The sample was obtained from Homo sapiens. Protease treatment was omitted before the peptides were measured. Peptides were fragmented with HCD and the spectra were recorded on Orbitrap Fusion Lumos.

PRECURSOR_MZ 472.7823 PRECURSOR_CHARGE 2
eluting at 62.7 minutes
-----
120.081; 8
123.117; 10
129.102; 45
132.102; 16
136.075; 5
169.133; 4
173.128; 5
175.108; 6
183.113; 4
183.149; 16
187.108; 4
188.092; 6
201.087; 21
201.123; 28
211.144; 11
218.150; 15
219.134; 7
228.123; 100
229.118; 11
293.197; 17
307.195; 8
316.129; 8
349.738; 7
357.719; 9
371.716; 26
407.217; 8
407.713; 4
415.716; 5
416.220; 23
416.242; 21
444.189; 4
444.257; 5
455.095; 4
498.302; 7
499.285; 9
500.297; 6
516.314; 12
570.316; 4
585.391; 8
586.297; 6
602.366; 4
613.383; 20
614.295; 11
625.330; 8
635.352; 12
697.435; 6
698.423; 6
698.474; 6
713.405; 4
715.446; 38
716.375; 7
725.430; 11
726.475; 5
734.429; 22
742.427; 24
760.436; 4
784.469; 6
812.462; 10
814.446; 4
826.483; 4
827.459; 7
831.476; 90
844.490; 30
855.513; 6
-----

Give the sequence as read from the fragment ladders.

In neutral form, the 2+ precursor at m/z 472.7823 has a mass of 943.550 Da.

y ladder from the C-terminus, baseline water + proton = 19.018:
y 635.352: +616.334 = a gap that this step does not resolve
y 734.429: +99.077 = V
y 831.476: +97.047 = P
Intact peptide (MH+) less the final y ion: 113.08 = L/I

The b-ion series, read from the N-terminus, with a start of 1.007 (one proton):
b2 211.144: +210.137 = a gap that may be L/I + P (this step gives no order)
b 613.383: +402.239 = a gap that this step does not resolve
b 726.475: +113.092 = L/I
b 855.513: +129.038 = E
Delta (MH+ - H2O - last b): 71.03 = A

Across the two ladders, b 613.383 to the complement of y 635.352: 303.17 = a gap that may be F + R (this step gives no order)

What the steps support is LPV<303.17>LEA; they leave the rest open. L stands for leucine or isoleucine, which have the same mass.

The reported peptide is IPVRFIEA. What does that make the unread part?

- RF: calculated 303.170, observed 303.17
Total: 943.549 Da calculated, 943.550 Da from the precursor.

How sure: 99%
Annotated peaks: 120.081 is imm. F; 183.149 is a2; 201.087 is y2-H2O; 211.144 is b2; 307.195 is b5++; 416.242 is y7++; 500.297 is int. PVRF; 585.391 is a5; 613.383 is b5; 635.352 is y5; 698.474 is a6; 726.475 is b6; 734.429 is y6; 742.427 is int. PVRFIE; 814.446 is y7-NH3; 831.476 is y7; 855.513 is b7